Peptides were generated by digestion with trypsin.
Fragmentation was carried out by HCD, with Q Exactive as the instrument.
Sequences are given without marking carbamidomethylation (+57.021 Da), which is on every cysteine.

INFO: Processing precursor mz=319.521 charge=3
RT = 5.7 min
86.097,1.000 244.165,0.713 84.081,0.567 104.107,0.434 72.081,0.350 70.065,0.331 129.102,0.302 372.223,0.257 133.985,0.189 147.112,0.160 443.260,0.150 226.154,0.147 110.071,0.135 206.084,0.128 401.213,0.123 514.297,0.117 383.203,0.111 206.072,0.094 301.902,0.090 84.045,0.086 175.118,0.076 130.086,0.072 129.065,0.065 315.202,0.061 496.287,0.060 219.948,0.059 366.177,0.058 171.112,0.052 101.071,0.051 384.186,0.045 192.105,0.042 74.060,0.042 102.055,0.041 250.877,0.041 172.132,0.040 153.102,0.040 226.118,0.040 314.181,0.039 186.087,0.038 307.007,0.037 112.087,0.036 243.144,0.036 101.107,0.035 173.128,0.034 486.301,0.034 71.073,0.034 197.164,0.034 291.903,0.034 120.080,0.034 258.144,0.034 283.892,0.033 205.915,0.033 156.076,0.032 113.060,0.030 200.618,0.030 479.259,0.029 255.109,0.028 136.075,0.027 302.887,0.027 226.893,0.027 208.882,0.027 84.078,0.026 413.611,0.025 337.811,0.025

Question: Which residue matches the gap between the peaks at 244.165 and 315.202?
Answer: The two peaks differ by 71.037; this matches alanine (A), residue mass 71.037.

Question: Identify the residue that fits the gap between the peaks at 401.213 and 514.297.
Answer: The difference is 113.084, which corresponds to leucine or isoleucine (L/I), residue mass 113.084.

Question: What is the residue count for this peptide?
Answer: It contains 10 residues.

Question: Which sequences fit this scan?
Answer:
- KNASLAGAPK (0.99)

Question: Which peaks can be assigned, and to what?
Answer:
  70.065 Imm-P
  74.060 y1++
  84.081 Imm-K-NH3
  86.097 Imm-L/I
  101.071 int AG-CO
  101.107 a1+
  129.065 int AG
  129.102 y1-H2O+
  130.086 y1-NH3+
  147.112 y1+
  186.087 int NA
  192.105 b4-H2O++
  226.118 b2-NH3+
  226.154 y2-H2O+
  243.144 b2+
  244.165 y2+
  314.181 b3+
  315.202 y3+
  372.223 y4+
  383.203 b4-H2O+
  384.186 b4-NH3+
  401.213 b4+
  443.260 y5+
  486.301 a5+
  496.287 b5-H2O+
  514.297 b5+